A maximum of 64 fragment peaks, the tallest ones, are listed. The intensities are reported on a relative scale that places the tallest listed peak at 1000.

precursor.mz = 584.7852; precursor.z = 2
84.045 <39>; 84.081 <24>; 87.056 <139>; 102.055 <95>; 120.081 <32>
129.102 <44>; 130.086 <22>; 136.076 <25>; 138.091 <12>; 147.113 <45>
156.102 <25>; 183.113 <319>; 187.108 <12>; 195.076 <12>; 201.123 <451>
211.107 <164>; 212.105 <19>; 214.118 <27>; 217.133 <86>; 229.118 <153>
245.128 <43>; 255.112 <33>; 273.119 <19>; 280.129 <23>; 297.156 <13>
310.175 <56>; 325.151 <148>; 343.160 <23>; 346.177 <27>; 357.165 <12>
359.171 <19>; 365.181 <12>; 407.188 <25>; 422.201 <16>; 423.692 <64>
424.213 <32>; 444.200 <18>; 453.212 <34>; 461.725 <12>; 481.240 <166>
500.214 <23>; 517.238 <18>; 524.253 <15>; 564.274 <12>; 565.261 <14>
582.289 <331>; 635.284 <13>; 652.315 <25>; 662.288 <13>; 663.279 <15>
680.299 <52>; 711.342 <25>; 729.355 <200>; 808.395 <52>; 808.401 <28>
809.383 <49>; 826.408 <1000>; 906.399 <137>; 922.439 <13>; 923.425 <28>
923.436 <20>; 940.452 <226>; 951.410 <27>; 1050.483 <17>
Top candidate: EVNPFTGNYK - high, 99%
Modified residues: none
Monoisotopic mass: 1167.5560 Da
Precursor mass error: -0.2 ppm
Share of listed intensity explained: 80%
Organism: Flavobacterium johnsoniae
Measured neutral mass: 1167.556 Da
Peak identities: 84.05 is immonium E-18, 84.08 is immonium K-17, 87.06 is immonium N, 102.06 is a1, 120.08 is immonium F, 129.10 is y1-18, 130.09 is y1-17, 136.08 is immonium Y, 147.11 is y1, 201.12 is a2, 211.11 is b2-18, 214.12 is int. VN, 217.13 is int. PF-28, 229.12 is b2, 245.13 is int. PF, 273.12 is int. TGN, 310.18 is y2, 325.15 is b3-18, 343.16 is b3, 346.18 is int. PFT, 359.17 is int. NPF, 365.18 is y6^2, 407.19 is y3-17, 422.20 is b4-18, 461.73 is y8-18^2, 481.24 is y4, 517.24 is int. PFTGN, 564.27 is y5-18, 565.26 is y5-17, 582.29 is y5, 680.30 is int. PFTGNY, 711.34 is y6-18, 729.36 is y6, 808.40 is y7-18, 809.38 is y7-17, 826.41 is y7, 922.44 is y8-18, 923.43 is y8-17, 940.45 is y8

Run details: Origin (species): Flavobacterium johnsoniae. Sample details: strain: CJ1827 (streptomycin-resistant derivative of ATCC 17061); material: cell lysate; medium: Casitone Yeast Extract (CYE); extract: anti-GFP co-immunoprecipitation after DSSO cross-linking. Proteolysis: trypsin. Data were collected on Q Exactive Plus. Fragment peaks have been charge-reduced to 1+ wherever their charge could be determined.